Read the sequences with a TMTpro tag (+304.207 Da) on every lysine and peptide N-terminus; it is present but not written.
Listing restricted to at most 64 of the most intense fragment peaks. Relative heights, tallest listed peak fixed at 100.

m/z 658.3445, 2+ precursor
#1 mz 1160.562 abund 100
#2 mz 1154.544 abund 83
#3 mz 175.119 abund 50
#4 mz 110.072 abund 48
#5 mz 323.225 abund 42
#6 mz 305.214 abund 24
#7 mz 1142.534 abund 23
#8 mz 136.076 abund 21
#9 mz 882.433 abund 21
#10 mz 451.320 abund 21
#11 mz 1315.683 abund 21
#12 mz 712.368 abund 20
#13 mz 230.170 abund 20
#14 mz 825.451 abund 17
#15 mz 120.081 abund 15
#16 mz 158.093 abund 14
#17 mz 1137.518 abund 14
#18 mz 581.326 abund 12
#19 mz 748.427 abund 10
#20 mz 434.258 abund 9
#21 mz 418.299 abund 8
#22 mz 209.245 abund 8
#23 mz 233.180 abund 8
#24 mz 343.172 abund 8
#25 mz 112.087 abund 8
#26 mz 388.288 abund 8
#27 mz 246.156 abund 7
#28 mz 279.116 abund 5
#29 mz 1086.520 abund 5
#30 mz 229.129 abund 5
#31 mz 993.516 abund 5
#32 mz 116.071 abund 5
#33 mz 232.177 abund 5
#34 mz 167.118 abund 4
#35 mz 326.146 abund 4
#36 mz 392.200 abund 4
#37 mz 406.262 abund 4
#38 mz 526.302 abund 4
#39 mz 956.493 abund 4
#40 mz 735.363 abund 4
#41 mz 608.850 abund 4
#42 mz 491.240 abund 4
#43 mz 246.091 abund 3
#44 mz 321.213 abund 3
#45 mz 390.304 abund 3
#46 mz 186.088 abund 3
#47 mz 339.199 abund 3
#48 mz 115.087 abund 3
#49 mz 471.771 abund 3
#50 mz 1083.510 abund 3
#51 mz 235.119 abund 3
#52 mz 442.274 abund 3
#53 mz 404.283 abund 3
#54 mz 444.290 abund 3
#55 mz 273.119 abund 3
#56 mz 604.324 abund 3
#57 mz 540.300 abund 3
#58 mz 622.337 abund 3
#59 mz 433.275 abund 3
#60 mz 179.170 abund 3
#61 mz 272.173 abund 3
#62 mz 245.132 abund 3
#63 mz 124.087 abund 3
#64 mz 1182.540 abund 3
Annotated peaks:
112.09,Imm-R-NH3
120.08,Imm-F
158.09,y1-NH3
175.12,y1
229.13,y2-NH3
246.16,y2
305.21,whole tag
343.17,y3-NH3
392.20,internal-FML
406.26,a1
434.26,b1
491.24,y4
581.33,b2
604.32,y5
712.37,b3
735.36,y6
825.45,b4
882.43,y7
956.49,b5
1315.68,parent
Interpretation: EFMLMNAR
Reliability: 0.99
Mods: only the fixed ones; Elemental formula: C51[13C]7H95N13[15N]2O15S2; Precursor mass error: -0.3 ppm; Cleavages seen: 7 of 7; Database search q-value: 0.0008; Source protein: Plasminogen receptor (KT) (PLGRKT, Q9HBL7); Position in protein: 18-25; Species: Homo sapiens; Stretches of unproven order: none

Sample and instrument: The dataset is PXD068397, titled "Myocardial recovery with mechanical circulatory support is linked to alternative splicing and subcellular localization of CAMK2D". Organism of origin: Homo sapiens. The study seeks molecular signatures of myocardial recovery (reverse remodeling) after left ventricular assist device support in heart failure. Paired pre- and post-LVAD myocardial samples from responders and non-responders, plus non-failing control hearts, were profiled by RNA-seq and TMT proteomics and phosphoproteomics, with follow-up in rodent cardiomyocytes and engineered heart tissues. Proteolysis: trypsin. MS used: Q Exactive HF-X. Fragment m/z values are singly charged equivalents where a charge could be assigned, and as recorded otherwise.